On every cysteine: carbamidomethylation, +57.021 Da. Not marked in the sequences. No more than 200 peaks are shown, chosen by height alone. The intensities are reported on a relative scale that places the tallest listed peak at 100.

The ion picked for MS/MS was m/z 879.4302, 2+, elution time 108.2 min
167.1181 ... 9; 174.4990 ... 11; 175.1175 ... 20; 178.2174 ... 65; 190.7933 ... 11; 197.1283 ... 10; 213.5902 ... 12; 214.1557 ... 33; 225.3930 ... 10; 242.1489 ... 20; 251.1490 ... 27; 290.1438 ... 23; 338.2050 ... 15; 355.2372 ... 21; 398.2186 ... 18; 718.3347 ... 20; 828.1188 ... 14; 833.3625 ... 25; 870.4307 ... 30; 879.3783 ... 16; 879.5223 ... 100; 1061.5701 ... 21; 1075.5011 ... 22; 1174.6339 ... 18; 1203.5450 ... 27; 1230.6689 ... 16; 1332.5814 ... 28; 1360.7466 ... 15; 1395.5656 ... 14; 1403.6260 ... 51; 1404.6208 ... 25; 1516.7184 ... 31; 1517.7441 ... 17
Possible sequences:
1. QLLAEQELDELADDR | 0.99
Molecular formula: C73H120N20O30
Theoretical neutral mass: 1756.8479 Da
Intensity explained: 49%
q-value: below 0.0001
Species: Homo sapiens
Residues the ladder does not order: Q1-L2, E7-L8, E10-D13
Peaks accounted for:
175.1175: y_1+
290.1438: y_2+
718.3347: y_6+
833.3625: y_7+
1075.5011: y_9+
1203.5450: y_10+
1332.5814: y_11+
1403.6260: y_12+
1516.7184: y_13+
242.1489: b_2+
355.2372: b_3+
338.2050: b_3-NH3+
214.1557: a_2+
870.4307: precursor-H2O++
1404.6208: y_12+ isotope

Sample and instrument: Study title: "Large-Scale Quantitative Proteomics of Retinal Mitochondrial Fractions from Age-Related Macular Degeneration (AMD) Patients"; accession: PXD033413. organism=Homo sapiens. Sample conditions: material: retinal pigment epithelium, organelle-enriched fraction; clinical group: early AMD (Minnesota Grading System stage 2). The protease here was trypsin. The measurements were made on Orbitrap Fusion Lumos.